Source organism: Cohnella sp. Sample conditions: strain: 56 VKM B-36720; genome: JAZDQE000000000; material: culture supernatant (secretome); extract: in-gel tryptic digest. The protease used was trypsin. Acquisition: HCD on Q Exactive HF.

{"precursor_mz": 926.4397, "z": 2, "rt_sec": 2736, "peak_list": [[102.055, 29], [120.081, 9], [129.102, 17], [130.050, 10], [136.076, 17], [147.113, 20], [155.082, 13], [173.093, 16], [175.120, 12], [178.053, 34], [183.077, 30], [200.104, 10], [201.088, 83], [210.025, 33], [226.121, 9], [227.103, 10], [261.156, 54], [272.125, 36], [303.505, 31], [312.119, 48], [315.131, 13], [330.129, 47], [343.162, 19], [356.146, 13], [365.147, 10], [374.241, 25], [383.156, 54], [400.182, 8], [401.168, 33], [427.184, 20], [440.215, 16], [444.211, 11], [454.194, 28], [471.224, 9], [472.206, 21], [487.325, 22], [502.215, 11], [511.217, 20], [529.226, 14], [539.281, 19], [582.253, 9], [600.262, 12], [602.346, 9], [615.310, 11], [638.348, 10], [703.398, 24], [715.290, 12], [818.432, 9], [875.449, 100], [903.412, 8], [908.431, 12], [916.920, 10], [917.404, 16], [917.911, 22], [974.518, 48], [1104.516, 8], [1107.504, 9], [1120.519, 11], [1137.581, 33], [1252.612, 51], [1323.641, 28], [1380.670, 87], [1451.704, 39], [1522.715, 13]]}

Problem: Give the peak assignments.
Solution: a1+ = 102.055, y1-H2O+ = 129.102, immonium Y = 136.076, y1+ = 147.113, a2+ = 173.093, b2-H2O+ = 183.077, internal AAG = 200.104, b2+ = 201.088, y2+ = 261.156, internal AEA = 272.125, b3-H2O+ = 312.119, internal AGAD = 315.131, b3+ = 330.129, internal AEAA = 343.162, y3+ = 374.241, b4-H2O+ = 383.156, b4+ = 401.168, a5+ = 444.211, b5-H2O+ = 454.194, b5+ = 472.206, y4+ = 487.325, b6-H2O+ = 511.217, b6+ = 529.226, b7-H2O+ = 582.253, b7+ = 600.262, y5+ = 602.346, y6+ = 703.398, b8+ = 715.290, y7+ = 818.432, y8+ = 875.449, y9+ = 974.518, y10+ = 1137.581, y11+ = 1252.612, y12+ = 1323.641, y13+ = 1380.670, y14+ = 1451.704

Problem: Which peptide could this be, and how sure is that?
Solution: EAEAAGADYVGDTDLINK
Estimated confidence: confident
Could also be: none in contention

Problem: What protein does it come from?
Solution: Large ribosomal subunit protein uL1 (rplA, A0ABT6T9A1, Cohnella hashimotonis), residues 86 to 103.

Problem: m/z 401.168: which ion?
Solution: The annotation at m/z 401.168 is b4+, which stands for the first 4 residues (EAEA), charge 1+.

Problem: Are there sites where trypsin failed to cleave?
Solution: Missed sites: 0.

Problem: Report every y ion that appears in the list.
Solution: y1, y2, y3, y4, y5, y6, y7, y8, y9, y10, y11, y12, y13 and y14.